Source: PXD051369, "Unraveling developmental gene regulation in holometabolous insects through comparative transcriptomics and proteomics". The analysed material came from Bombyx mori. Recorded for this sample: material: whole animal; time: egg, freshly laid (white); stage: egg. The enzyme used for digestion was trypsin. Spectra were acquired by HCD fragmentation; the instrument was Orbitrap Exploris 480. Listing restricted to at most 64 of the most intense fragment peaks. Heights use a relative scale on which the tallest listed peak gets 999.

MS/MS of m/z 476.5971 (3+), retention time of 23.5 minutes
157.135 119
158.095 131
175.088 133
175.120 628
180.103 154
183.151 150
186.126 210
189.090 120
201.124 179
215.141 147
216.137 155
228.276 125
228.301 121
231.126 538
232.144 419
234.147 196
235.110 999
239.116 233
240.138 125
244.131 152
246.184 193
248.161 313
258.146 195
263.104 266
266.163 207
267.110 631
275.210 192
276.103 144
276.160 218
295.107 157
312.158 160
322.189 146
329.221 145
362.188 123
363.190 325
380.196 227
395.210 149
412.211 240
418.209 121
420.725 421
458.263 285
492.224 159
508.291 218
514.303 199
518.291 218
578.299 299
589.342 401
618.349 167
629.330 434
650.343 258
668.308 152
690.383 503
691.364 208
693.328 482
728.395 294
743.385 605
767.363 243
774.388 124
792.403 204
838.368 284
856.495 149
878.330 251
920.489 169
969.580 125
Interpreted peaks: 246.184 [y_2 +VK], 578.299 [y_5 +GQM[Oxidation]], 693.328 [y_6 +D], 792.403 [y_7 +V], 920.489 [y_8 +K], 650.343 [y_11(2+) +HEI], 266.163 [b_2 +KH], 395.210 [b_3 +E], 508.291 [b_4 +I], 518.291 [b_9(2+)], 329.221 [y_3-64], 514.303 [y_5-64], 629.330 [y_6-64], 728.395 [y_7-64], 774.388 [y_7-18], 856.495 [y_8-64], 969.580 [y_9-64], 618.349 [y_11-64(2+)]
Best hit: KHEIKVDGQM[Oxidation]VK - high, 99%
Elemental formula: C61H106N18O19S
Mass error: +6.5 ppm
Explained intensity: 25%
Bonds covered: 9 of 11
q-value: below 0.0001
Measured neutral mass: 1426.769 Da
Residues whose order the peaks leave open: G8-Q9, V11-K12